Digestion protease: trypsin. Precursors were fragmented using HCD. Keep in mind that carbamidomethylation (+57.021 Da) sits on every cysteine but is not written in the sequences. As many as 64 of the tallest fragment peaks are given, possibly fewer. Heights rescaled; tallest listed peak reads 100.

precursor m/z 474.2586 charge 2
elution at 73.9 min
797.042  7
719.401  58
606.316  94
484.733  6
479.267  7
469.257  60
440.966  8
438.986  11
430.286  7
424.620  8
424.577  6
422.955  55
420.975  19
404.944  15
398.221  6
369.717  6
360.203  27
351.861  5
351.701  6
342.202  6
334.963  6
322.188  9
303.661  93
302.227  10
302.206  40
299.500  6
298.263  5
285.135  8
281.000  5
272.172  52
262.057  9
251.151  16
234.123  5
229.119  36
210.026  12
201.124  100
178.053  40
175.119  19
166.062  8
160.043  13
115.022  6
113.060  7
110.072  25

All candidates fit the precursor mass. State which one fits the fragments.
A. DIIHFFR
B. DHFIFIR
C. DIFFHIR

Answer A: DIIHFFR. Matched fragment ions of the b and y series: 10 for A, 1 for B and 4 for C.

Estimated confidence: 0.99
Identified fragments:
| m/z | ion |
|---|---|
| 175.119 | y(1) |
| 322.188 | y(2) |
| 469.257 | y(3) |
| 606.316 | y(4) |
| 303.661 | y(4) 2+ |
| 719.401 | y(5) |
| 360.203 | y(5) 2+ |
| 229.119 | b(2) |
| 342.202 | b(3) |
| 479.267 | b(4) |
| 201.124 | a(2) |
| 251.151 | int IH |
| 285.135 | int HF |
| 398.221 | int IHF |
| 110.072 | Imm-H |